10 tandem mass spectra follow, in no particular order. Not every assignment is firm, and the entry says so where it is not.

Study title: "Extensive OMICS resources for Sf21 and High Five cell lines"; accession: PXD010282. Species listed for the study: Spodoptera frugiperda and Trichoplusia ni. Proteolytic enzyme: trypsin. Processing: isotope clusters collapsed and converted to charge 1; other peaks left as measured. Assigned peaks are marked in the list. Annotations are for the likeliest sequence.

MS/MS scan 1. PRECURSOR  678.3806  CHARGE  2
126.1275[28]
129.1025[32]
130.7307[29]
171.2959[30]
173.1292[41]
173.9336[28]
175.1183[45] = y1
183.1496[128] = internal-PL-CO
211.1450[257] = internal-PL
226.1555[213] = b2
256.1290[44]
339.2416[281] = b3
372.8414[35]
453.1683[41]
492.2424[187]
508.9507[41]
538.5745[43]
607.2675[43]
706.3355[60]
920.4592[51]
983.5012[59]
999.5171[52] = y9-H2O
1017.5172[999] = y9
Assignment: KPLTAADEELLR
Chance of being right: 45%
Other contenders: none

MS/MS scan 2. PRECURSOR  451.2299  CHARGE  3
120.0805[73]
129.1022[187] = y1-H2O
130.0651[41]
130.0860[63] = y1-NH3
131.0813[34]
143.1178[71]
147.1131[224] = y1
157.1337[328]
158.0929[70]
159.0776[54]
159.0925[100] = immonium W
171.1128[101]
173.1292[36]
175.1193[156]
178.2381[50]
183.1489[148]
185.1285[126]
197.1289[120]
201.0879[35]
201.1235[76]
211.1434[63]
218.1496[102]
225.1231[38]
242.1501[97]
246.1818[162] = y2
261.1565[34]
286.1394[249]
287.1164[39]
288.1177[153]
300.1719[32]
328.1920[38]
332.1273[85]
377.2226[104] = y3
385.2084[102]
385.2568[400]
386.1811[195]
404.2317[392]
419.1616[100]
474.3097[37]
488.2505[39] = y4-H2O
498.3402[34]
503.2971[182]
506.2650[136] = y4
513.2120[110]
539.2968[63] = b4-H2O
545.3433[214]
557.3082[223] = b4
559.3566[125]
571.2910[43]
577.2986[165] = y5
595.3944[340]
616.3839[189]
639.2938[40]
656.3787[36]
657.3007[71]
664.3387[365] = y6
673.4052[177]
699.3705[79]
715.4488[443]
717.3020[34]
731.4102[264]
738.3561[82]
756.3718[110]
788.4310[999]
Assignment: KLWEMSAEMVK
Chance of being right: 99%
Other contenders: none
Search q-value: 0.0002

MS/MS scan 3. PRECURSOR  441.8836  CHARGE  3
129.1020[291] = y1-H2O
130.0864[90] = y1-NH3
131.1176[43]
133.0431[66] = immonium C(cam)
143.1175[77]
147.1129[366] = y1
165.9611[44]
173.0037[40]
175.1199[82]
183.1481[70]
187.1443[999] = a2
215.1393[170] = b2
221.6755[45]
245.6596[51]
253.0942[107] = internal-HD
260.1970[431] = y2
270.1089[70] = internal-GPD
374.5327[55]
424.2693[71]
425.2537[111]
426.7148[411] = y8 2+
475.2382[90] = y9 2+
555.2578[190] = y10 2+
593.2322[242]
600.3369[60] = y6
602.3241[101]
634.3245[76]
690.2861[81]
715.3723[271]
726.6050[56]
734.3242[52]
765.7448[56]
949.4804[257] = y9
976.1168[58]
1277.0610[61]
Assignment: TLC[Carbamidomethyl]PHDAGPDIK
Chance of being right: 99%
Other contenders: none
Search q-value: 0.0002

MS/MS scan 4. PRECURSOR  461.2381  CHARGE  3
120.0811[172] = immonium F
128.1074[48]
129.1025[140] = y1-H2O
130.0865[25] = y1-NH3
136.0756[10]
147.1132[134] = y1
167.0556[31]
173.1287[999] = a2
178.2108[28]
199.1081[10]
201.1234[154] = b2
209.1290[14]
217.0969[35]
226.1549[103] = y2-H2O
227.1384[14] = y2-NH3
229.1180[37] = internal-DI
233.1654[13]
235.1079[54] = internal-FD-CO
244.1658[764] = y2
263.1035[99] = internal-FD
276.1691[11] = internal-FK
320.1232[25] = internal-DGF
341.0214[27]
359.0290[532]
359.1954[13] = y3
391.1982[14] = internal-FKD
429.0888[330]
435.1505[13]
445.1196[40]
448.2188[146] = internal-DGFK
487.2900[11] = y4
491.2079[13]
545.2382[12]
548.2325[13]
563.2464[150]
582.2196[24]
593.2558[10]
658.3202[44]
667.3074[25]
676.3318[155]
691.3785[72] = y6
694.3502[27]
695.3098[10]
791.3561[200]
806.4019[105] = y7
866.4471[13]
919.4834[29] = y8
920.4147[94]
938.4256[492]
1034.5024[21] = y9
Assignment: SIFDIDGFKDPK
Chance of being right: 99%
Other contenders: none
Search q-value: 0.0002

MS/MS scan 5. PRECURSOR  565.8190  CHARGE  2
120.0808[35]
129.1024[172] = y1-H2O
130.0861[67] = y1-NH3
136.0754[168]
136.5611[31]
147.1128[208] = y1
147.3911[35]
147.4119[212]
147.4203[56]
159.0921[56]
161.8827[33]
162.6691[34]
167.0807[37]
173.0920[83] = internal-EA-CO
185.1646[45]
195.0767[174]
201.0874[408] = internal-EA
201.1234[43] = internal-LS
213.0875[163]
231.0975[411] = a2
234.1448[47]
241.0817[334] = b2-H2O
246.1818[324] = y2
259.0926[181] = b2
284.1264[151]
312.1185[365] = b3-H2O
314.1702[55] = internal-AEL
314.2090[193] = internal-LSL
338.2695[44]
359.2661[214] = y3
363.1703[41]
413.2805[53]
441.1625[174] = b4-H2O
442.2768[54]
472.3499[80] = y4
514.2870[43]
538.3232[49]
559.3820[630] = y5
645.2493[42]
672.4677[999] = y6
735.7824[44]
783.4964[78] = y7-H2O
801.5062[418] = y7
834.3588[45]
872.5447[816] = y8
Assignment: EEAELSLLVK
Chance of being right: 99%
Other contenders: none
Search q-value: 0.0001

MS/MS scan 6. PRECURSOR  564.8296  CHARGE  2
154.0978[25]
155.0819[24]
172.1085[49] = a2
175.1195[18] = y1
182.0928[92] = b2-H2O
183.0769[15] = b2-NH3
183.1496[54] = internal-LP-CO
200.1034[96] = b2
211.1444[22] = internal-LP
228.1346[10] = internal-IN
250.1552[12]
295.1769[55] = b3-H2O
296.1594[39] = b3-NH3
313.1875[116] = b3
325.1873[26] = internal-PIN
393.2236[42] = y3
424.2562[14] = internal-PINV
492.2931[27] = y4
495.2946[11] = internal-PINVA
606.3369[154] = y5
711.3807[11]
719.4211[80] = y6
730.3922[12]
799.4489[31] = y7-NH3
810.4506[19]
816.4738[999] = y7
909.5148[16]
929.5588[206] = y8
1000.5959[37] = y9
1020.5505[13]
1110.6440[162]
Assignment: QALPINVAFR
Chance of being right: 99%
Other contenders: none
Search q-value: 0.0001

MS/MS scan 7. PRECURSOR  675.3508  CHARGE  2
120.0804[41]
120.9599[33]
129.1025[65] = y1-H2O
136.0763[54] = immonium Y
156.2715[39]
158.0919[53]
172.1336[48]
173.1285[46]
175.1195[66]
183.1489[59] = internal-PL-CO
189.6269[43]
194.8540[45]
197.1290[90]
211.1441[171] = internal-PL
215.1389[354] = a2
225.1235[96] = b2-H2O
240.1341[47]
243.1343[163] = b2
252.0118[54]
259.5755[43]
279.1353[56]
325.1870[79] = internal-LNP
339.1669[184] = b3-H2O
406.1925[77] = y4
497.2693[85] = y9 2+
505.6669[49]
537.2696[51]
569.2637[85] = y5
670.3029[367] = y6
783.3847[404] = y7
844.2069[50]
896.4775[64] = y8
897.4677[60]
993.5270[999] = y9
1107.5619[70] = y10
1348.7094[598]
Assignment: ELNPLLTYSGDK
Chance of being right: 99%
Other contenders: none
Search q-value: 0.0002

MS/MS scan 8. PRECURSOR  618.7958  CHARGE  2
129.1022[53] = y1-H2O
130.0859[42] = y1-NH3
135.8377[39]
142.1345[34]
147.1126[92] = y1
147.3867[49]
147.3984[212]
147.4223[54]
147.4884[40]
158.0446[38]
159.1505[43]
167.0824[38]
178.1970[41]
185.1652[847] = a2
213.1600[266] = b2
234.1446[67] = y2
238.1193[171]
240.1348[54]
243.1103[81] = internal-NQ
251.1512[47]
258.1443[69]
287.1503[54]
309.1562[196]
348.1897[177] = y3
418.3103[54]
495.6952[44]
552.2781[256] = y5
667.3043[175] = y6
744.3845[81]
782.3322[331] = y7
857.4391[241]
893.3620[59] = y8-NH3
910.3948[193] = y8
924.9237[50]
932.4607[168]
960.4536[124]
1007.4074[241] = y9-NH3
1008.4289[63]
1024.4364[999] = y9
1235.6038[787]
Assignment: VINQDDGFNSK
Chance of being right: 99%
Other contenders: none
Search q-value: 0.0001

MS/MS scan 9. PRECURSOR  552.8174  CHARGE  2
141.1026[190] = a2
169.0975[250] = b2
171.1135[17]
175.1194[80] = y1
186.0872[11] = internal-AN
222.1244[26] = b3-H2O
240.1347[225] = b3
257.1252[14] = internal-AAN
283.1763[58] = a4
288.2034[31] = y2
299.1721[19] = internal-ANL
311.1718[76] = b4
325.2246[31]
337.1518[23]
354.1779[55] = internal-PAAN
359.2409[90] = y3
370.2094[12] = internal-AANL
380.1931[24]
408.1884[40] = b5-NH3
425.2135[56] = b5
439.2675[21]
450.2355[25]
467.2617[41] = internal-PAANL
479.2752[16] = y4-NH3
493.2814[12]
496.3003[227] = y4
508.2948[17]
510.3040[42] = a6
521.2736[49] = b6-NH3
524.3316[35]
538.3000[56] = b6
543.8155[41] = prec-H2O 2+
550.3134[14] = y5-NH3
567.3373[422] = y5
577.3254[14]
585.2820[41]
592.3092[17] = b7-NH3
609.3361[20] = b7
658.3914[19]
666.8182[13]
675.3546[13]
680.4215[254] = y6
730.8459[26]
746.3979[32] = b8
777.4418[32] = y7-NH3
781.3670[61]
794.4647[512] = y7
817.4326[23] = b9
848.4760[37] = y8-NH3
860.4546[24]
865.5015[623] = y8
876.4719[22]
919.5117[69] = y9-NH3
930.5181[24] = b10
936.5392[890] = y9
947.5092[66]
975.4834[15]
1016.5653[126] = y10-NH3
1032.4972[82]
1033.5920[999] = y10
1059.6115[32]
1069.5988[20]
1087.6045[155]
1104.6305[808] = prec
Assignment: APAANLAHALR
Chance of being right: 99%
Other contenders: none
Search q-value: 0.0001

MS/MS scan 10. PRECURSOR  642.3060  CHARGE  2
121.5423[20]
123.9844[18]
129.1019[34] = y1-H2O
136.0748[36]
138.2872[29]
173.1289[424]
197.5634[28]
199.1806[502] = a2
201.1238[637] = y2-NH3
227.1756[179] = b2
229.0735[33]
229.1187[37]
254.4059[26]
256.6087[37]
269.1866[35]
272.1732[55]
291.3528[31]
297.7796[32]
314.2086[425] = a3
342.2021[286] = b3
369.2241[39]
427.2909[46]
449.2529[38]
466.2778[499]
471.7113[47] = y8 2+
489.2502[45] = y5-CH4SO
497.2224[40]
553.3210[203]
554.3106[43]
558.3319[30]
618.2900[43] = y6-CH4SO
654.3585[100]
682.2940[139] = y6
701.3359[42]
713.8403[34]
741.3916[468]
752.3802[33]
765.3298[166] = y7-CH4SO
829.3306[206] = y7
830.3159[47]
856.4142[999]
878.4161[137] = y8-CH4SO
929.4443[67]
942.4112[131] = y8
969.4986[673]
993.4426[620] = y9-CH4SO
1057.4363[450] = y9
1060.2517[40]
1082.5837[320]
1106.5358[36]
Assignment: LLDIM[Oxidation]EGMM[Oxidation]AK
Chance of being right: 50%
Other contenders: LLDIM[Oxidation]EGM[Oxidation]MAK - 40%
The fragments leave the site open.